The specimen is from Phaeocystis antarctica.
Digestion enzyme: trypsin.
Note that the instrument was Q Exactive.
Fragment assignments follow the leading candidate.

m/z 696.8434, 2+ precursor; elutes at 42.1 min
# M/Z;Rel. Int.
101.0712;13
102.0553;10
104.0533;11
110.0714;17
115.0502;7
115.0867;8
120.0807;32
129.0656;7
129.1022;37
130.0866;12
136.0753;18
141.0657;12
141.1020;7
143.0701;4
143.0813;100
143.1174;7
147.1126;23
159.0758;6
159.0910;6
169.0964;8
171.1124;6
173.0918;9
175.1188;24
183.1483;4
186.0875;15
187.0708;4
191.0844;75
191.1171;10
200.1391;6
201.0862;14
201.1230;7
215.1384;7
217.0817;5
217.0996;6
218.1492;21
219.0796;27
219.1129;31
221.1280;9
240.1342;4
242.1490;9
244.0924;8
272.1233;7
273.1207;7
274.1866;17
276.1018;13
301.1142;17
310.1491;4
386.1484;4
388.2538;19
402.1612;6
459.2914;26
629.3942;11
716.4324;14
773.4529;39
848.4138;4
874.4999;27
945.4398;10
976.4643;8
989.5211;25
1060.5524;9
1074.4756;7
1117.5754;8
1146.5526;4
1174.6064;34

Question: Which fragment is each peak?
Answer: 147.11 (y1) | 218.15 (y2) | 388.25 (y4) | 459.29 (y5) | 629.39 (y7) | 716.43 (y8) | 773.45 (y9) | 874.50 (y10) | 989.52 (y11) | 1060.55 (y12) | 1117.58 (y13) | 1174.61 (y14) | 219.08 (b2) | 276.10 (b3) | 129.10 (y1-H2O) | 130.09 (y1-NH3) | 200.14 (y2-H2O) | 201.12 (y2-NH3) | 386.15 (b5-H2O) | 191.08 (a2) | 101.07 (GA-CO internal) | 115.05 (GG internal) | 129.07 (GA internal) | 141.07 (TG-H2O internal) | 143.12 (GI-CO internal) | 159.08 (TG internal) | 171.11 (GI internal) | 186.09 (GGA internal) | 187.07 (AD internal) | 217.08 (DT internal) | 242.15 (GIA internal) | 244.09 (GAD internal) | 301.11 (GGAD internal) | 104.05 (Imm-M)

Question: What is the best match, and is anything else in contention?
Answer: SMGGADTGSGIAGLAK
Probability correct: 0.99

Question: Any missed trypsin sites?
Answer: No, none.

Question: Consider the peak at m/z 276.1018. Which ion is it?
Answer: The m/z 276.1018 peak is b3, meaning the first 3 residues (SMG), charge 1+.

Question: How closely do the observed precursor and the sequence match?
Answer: The theoretical m/z is 696.8430, which gives an error of +0.6 ppm.

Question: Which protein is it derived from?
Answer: Mitochondrial carrier protein (PANT1444_LOCUS5938, A0A7S0EB55), residues 4 to 19.